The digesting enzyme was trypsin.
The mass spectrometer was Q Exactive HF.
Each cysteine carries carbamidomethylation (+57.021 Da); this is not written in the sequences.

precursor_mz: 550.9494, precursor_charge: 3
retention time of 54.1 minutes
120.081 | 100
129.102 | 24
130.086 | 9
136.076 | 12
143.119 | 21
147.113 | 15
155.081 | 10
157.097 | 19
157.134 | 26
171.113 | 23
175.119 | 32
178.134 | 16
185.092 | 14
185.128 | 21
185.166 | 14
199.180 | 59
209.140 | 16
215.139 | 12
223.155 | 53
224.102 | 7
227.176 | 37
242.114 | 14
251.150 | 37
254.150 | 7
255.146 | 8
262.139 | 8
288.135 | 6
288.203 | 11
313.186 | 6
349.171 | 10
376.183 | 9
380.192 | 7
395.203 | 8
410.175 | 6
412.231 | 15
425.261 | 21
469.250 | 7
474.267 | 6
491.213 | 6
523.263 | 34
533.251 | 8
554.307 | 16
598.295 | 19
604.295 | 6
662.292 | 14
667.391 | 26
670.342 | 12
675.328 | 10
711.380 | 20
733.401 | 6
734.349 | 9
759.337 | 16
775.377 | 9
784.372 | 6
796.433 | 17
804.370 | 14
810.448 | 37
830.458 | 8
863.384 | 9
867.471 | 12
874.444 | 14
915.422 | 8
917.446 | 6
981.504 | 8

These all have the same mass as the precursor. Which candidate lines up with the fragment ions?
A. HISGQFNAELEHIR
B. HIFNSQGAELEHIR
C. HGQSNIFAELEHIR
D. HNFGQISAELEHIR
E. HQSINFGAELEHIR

Best fit: A
Matched ions (b and y): 14 for A, 9 for B, 9 for C, 9 for D and 8 for E.

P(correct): 99%
Explained peaks: {"120.081": "imm. F", "175.119": "y1", "223.155": "a2", "251.150": "b2", "262.139": "b5++", "288.203": "y2", "380.192": "int. LEH", "395.203": "b4", "425.261": "y3", "523.263": "b5", "554.307": "y4", "667.391": "y5", "670.342": "b6", "784.372": "b7", "796.433": "y6", "867.471": "y7", "981.504": "y8"}